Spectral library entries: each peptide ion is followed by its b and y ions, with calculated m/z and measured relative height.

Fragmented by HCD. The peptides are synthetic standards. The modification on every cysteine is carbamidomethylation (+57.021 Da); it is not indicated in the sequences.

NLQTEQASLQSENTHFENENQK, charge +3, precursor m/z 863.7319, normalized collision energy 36
> {"mz": 138.089, "i": 11} [y2^2+]
> {"mz": 147.113, "i": 39} [y1]
> {"mz": 228.134, "i": 100} [b2]
> {"mz": 275.171, "i": 31} [y2]
> {"mz": 356.193, "i": 80} [b3]
> {"mz": 389.214, "i": 44} [y3]
> {"mz": 457.241, "i": 12} [b4]
> {"mz": 518.257, "i": 18} [y4]
> {"mz": 523.239, "i": 21} [y8^2+]
> {"mz": 632.300, "i": 48} [y5]
> {"mz": 738.821, "i": 23} [y12^2+]
> {"mz": 761.342, "i": 50} [y6]
> {"mz": 802.850, "i": 14} [y13^2+]
> {"mz": 859.392, "i": 12} [y14^2+]
> {"mz": 902.908, "i": 20} [y15^2+]
> {"mz": 908.411, "i": 100} [y7]
> {"mz": 938.427, "i": 11} [y16^2+]
> {"mz": 1045.470, "i": 68} [y8]
> {"mz": 1146.517, "i": 24} [y9]
> {"mz": 1260.560, "i": 29} [y10]
> {"mz": 1389.603, "i": 12} [y11]
> {"mz": 1476.635, "i": 39} [y12]

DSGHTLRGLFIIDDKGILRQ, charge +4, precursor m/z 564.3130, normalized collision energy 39
> {"mz": 147.076, "i": 16} [y1]
> {"mz": 203.066, "i": 4} [b2]
> {"mz": 303.178, "i": 5} [y2]
> {"mz": 357.735, "i": 10} [y6^2+]
> {"mz": 384.193, "i": 1} [b7^2+]
> {"mz": 397.147, "i": 5} [b4]
> {"mz": 412.704, "i": 4} [b8^2+]
> {"mz": 415.248, "i": 9} [y7^2+]
> {"mz": 416.262, "i": 25} [y3]
> {"mz": 469.246, "i": 20} [b9^2+]
> {"mz": 472.762, "i": 5} [y8^2+]
> {"mz": 498.194, "i": 2} [b5]
> {"mz": 529.346, "i": 14} [y4]
> {"mz": 542.780, "i": 24} [b10^2+]
> {"mz": 585.846, "i": 2} [y10^2+]
> {"mz": 586.367, "i": 100} [y5]
> {"mz": 599.322, "i": 6} [b11^2+]
> {"mz": 620.035, "i": 3} [y16^3+]
> {"mz": 655.864, "i": 2} [b12^2+]
> {"mz": 659.380, "i": 2} [y11^2+]
> {"mz": 684.729, "i": 2} [y18^3+]
> {"mz": 713.378, "i": 2} [b13^2+]
> {"mz": 714.462, "i": 12} [y6]
> {"mz": 770.891, "i": 1} [b14^2+]
> {"mz": 824.401, "i": 1} [b8]
> {"mz": 829.489, "i": 7} [y7]
> {"mz": 863.450, "i": 1} [b16^2+]
> {"mz": 929.549, "i": 3} [y16^2+]
> {"mz": 937.485, "i": 7} [b9]
> {"mz": 944.516, "i": 13} [y8]
> {"mz": 976.534, "i": 2} [b18^2+]
> {"mz": 1057.600, "i": 5} [y9]
> {"mz": 1084.553, "i": 14} [b10]
> {"mz": 1197.637, "i": 6} [b11]

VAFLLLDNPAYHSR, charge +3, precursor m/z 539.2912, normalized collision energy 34
> {"mz": 171.113, "i": 50} [b2]
> {"mz": 175.119, "i": 9} [y1]
> {"mz": 200.109, "i": 1} [y3^2+]
> {"mz": 262.151, "i": 20} [y2]
> {"mz": 281.640, "i": 2} [y4^2+]
> {"mz": 317.159, "i": 2} [y5^2+]
> {"mz": 318.181, "i": 44} [b3]
> {"mz": 365.685, "i": 53} [y6^2+]
> {"mz": 399.210, "i": 36} [y3]
> {"mz": 422.707, "i": 28} [y7^2+]
> {"mz": 431.265, "i": 8} [b4]
> {"mz": 480.220, "i": 18} [y8^2+]
> {"mz": 536.762, "i": 31} [y9^2+]
> {"mz": 544.349, "i": 3} [b5]
> {"mz": 562.273, "i": 46} [y4]
> {"mz": 593.304, "i": 33} [y10^2+]
> {"mz": 633.310, "i": 24} [y5]
> {"mz": 649.846, "i": 9} [y11^2+]
> {"mz": 657.433, "i": 1} [b6]
> {"mz": 723.380, "i": 4} [y12^2+]
> {"mz": 730.363, "i": 100} [y6]
> {"mz": 758.899, "i": 2} [y13^2+]
> {"mz": 772.460, "i": 1} [b7]
> {"mz": 844.406, "i": 39} [y7]
> {"mz": 886.503, "i": 1} [b8]
> {"mz": 959.433, "i": 54} [y8]
> {"mz": 1072.517, "i": 30} [y9]
> {"mz": 1185.601, "i": 13} [y10]
> {"mz": 1298.685, "i": 1} [y11]

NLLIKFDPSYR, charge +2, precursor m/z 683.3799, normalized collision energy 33
> {"mz": 175.119, "i": 5} [y1]
> {"mz": 228.134, "i": 32} [b2]
> {"mz": 338.182, "i": 1} [y2]
> {"mz": 341.218, "i": 40} [b3]
> {"mz": 425.214, "i": 1} [y3]
> {"mz": 454.302, "i": 4} [b4]
> {"mz": 456.732, "i": 7} [y7^2+]
> {"mz": 513.274, "i": 4} [y8^2+]
> {"mz": 522.267, "i": 100} [y4]
> {"mz": 569.816, "i": 6} [y9^2+]
> {"mz": 626.358, "i": 2} [y10^2+]
> {"mz": 637.294, "i": 6} [y5]
> {"mz": 729.466, "i": 2} [b6]
> {"mz": 784.362, "i": 22} [y6]
> {"mz": 844.493, "i": 8} [b7]
> {"mz": 912.457, "i": 34} [y7]
> {"mz": 1025.542, "i": 27} [y8]
> {"mz": 1138.625, "i": 11} [y9]

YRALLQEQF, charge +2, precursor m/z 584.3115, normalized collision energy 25
> {"mz": 166.086, "i": 31} [y1]
> {"mz": 294.145, "i": 21} [y2]
> {"mz": 309.192, "i": 2} [b5^2+]
> {"mz": 320.172, "i": 10} [b2]
> {"mz": 373.221, "i": 17} [b6^2+]
> {"mz": 391.209, "i": 3} [b3]
> {"mz": 423.187, "i": 8} [y3]
> {"mz": 437.743, "i": 38} [b7^2+]
> {"mz": 501.772, "i": 21} [b8^2+]
> {"mz": 504.293, "i": 30} [b4]
> {"mz": 551.246, "i": 7} [y4]
> {"mz": 617.377, "i": 73} [b5]
> {"mz": 664.330, "i": 4} [y5]
> {"mz": 745.436, "i": 100} [b6]
> {"mz": 848.451, "i": 2} [y7]
> {"mz": 874.478, "i": 78} [b7]
> {"mz": 1002.537, "i": 38} [b8]
> {"mz": 1004.552, "i": 2} [y8]